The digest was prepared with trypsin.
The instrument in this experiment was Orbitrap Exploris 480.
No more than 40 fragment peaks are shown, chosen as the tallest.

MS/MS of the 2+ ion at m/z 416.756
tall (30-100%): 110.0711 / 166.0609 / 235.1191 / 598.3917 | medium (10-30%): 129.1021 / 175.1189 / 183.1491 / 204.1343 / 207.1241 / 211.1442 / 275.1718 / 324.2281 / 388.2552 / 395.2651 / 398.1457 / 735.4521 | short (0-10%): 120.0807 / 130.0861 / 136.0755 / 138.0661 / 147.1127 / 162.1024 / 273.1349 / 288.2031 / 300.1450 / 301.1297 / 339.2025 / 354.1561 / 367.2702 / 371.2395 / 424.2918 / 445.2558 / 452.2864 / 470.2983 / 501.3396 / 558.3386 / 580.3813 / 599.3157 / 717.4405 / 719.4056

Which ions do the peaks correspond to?
110.0711 -> Imm-H; 129.1021 -> y_1-H2O+; 130.0861 -> y_1-NH3+; 147.1127 -> y_1+; 183.1491 -> PI-CO internal; 204.1343 -> y_2+; 207.1241 -> a_2+; 211.1442 -> PI internal; 235.1191 -> b_2+; 275.1718 -> y_3+; 324.2281 -> PII internal; 388.2552 -> y_4+; 395.2651 -> PIIA internal; 445.2558 -> b_4+; 452.2864 -> PIIAG internal; 501.3396 -> y_5+; 558.3386 -> b_5+; 598.3917 -> y_6+; 735.4521 -> y_7+

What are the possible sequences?
#1 PHPIIAGK 0.99

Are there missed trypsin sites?
No site was missed.

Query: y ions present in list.
y1, y2, y3, y4, y5, y6 and y7.

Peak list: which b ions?
b2, b4 and b5.